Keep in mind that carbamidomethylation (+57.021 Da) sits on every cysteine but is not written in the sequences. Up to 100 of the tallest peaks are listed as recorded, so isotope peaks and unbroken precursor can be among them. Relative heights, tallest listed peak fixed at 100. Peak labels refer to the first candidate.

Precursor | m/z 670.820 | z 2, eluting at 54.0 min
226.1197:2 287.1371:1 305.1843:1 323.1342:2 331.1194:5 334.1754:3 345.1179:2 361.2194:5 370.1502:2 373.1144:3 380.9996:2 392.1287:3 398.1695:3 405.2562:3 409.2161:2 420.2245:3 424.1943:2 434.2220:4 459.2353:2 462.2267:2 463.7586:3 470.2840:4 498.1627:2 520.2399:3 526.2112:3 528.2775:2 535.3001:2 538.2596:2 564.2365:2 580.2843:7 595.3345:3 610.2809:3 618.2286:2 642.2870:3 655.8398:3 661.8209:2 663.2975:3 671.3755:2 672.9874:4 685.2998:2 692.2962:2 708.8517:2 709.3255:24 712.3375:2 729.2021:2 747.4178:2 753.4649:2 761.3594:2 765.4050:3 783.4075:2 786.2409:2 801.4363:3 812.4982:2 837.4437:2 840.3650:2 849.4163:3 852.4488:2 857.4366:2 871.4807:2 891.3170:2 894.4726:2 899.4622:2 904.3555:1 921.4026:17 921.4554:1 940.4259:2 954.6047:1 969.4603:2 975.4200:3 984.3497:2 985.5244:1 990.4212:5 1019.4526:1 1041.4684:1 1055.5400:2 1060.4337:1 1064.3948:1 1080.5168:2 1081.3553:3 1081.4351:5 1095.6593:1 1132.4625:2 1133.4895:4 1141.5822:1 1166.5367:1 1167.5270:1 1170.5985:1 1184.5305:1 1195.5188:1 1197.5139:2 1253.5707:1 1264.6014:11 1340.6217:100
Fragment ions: y3 420.2245; b4 580.2843; b5-NH3 692.2962; b5 709.3255; b7 921.4026; y8-H2O 1019.4526; b8 1081.4351; y9 1184.5305; p 1340.6217
Candidates, best first: {"RFEFEPDCIK": "99%"}
Elemental formula: C60H89N15O18S
Calculated mass: 1339.6231 Da
Intensity explained: 45%
Cleavages seen: 5 of 9
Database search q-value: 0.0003
Protein match: UPF0260 protein YcgN (ycgN, Q8XDL7)
Position in protein: 71-80
Protein's organism: Escherichia coli

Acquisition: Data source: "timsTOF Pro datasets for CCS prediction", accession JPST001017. Derived from Escherichia coli. Sample conditions: run type: fraction series; extract: tryptic digest, SCX StageTip fractionation; fraction: SCX fraction 1. The digestion used trypsin. The instrument used was timsTOF Pro.